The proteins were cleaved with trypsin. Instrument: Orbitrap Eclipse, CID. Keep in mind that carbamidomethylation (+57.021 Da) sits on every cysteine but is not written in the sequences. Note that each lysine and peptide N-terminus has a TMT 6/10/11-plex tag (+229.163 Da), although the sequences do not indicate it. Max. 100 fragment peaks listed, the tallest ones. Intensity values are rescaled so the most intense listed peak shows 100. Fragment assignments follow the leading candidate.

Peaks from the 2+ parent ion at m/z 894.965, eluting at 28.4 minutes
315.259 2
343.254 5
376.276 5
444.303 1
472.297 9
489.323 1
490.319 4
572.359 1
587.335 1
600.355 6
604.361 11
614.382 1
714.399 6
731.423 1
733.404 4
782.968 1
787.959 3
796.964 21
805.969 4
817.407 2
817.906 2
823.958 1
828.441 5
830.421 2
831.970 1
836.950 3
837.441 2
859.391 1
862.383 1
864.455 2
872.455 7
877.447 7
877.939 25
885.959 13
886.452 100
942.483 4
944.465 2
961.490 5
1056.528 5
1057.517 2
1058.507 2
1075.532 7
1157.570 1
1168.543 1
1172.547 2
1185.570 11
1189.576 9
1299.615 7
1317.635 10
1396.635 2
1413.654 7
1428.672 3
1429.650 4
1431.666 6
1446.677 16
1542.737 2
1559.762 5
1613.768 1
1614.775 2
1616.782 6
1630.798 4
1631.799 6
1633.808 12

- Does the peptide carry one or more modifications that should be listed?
  No modification to report.

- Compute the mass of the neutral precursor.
  1787.915 Da, which is the difference m/z − 1.00728 multiplied by 2.

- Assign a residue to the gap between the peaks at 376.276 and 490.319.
  The residue matching the gap of 114.043 is asparagine (N), residue mass 114.043.

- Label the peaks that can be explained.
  {"376.276": "y1 +K", "490.319": "y2 +N", "604.361": "y3 +N", "733.404": "y4 +E", "961.490": "y6 +NN", "1075.532": "y7 +N", "1189.576": "y8 +N", "1317.635": "y9 +Q", "1446.677": "y10 +E", "343.254": "b1 +I", "472.297": "b2 +E", "600.355": "b3 +Q", "714.399": "b4 +N", "828.441": "b5 +N", "942.483": "b6 +N", "1056.528": "b7 +N", "1185.570": "b8 +E", "1299.615": "b9 +N", "1413.654": "b10 +N", "587.335": "y3-NH3", "830.421": "y5-NH3", "944.465": "y6-NH3", "1057.517": "y7-H2O", "1058.507": "y7-NH3", "1172.547": "y8-NH3", "1428.672": "y10-H2O", "1429.650": "y10-NH3", "1168.543": "b8-NH3", "1396.635": "b10-NH3", "315.259": "a1", "444.303": "a2", "572.359": "a3", "1157.570": "a8", "885.959": "parent-H2O²⁺", "886.452": "parent-NH3²⁺"}

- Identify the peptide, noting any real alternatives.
  1) IEQNNNNENNK [99%]

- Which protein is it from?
  carbamoyl-phosphate synthase (ammonia) (PF3D7_1308200, Q8IEN3), residues 387 to 397.

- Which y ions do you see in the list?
  y1, y2, y3, y4, y6, y7, y8, y9 and y10.

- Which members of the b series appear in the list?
  b1, b2, b3, b4, b5, b6, b7, b8, b9 and b10.

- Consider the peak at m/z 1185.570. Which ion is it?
  The ion observed at m/z 1185.570 is b8. It represents the first 8 residues (IEQNNNNE), charge 1+.